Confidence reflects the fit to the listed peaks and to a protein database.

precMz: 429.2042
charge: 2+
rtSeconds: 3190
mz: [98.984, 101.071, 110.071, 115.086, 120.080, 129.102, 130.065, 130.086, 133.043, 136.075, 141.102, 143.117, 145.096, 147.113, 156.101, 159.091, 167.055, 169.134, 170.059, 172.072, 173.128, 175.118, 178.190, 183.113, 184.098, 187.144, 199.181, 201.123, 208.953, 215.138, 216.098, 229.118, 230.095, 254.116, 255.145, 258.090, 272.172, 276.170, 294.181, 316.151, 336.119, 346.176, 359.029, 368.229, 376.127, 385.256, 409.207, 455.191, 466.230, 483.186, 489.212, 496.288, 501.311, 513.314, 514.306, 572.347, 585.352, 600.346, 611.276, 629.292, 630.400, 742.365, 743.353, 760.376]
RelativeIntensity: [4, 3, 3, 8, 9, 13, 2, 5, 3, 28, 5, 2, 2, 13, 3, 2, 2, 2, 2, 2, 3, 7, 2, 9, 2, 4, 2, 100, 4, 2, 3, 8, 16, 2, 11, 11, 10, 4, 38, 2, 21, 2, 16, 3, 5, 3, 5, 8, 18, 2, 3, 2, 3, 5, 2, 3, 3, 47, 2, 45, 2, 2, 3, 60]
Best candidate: DLYGDFK
Confidence: 99%
Formula: C40H56N8O13
Precursor error: -3.3 ppm
Intensity explained: 50%
Taxon: Homo sapiens
Measured neutral mass: 856.394 Da
Residues whose order the peaks leave open: D1-L2
Peak labels: a(2)+ (201.12), y(5)+ (629.29), y(2)+ (294.18), imm(Y) (136.08), int(YGD) (336.12), y(4)+ (466.23), y(1)-H2O+ (129.10), y(1)+ (147.11), imm(F) (120.08), b(2)+ (229.12), y(1)-NH3+ (130.09), y(3)+ (409.21), y(2)-H2O+ (276.17), y(5)-H2O+ (611.28), int(YGDF) (483.19)

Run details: Source organism: Homo sapiens. Sample conditions: material: retinal pigment epithelium, organelle-enriched fraction; clinical group: early AMD (Minnesota Grading System stage 2). Digestion enzyme: trypsin. Which instrument? Orbitrap Fusion Lumos.